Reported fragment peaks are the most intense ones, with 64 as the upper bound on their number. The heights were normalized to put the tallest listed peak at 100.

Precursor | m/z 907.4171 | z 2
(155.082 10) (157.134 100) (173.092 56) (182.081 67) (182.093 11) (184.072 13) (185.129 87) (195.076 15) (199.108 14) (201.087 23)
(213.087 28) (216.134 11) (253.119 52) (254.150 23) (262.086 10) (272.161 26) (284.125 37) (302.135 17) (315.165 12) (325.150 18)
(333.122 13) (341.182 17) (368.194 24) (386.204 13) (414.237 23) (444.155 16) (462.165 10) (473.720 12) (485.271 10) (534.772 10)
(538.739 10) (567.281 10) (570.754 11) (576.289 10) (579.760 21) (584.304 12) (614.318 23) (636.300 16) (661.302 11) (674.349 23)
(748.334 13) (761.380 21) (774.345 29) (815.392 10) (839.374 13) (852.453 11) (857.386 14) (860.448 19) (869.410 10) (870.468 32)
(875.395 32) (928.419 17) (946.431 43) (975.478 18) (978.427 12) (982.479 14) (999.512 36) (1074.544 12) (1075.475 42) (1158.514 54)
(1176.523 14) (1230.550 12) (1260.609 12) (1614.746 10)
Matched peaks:
- 157.134: a2+
- 182.081: y1+
- 185.129: b2+
- 253.119: y2+
- 254.150: b3-H2O+
- 272.161: b3+
- 284.125: internal TAE-H2O
- 302.135: internal TAE
- 315.165: internal LSN
- 333.122: internal C[Carbamidomethyl]TA
- 368.194: b4-H2O+
- 386.204: b4+
- 414.237: internal PTSK
- 462.165: internal AEC[Carbamidomethyl]T
- 485.271: internal PTSKA
- 567.281: b6-NH3+
- 584.304: b6+
- 614.318: internal PTSKAE
- 852.453: b9-H2O+
- 870.468: b9+
- 982.479: b10-NH3+
- 999.512: b10+
- 1614.746: b16-H2O+
Call: ALSNPTSKAEC[Carbamidomethyl]TAETAY (0.99)
Modifications: carbamidomethylation on C11 | Molecular formula: C75H120N20O30S | Calculated monoisotopic mass: 1812.8200 Da | Taxon: Caenorhabditis elegans | Measured neutral mass: 1812.820 Da

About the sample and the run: Species: Caenorhabditis elegans. The study asks whether the disordered C-terminal domain of the synaptonemal complex protein SYP-4 carries phosphorylation sites that regulate meiotic crossovers in C. elegans. HA-tagged SYP-4 was immunoprecipitated from meiotic nuclei of synchronised young adults (three biological replicates; two trypsin-digested, one chymotrypsin-digested) and analysed for phosphosites. There are no treatment or genotype comparisons. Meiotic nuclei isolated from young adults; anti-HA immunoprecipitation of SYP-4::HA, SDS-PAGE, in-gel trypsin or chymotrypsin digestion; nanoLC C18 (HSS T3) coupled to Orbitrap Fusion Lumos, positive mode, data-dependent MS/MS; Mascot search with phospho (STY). Sample conditions: strain: syp-4::ha(ie29); gfp::cosa-1(meIs8); genotype: HA-tagged SYP-4, GFP-tagged COSA-1; material: meiotic nuclei from germline; time: young adult (48 hours after L1); medium: peptone-enriched nematode growth medium with E. coli OP50; treatment: bait: anti-HA antibody (SYP-4::HA); extract: anti-HA immunoprecipitation, in-gel digestion. The protease used was chymotrypsin.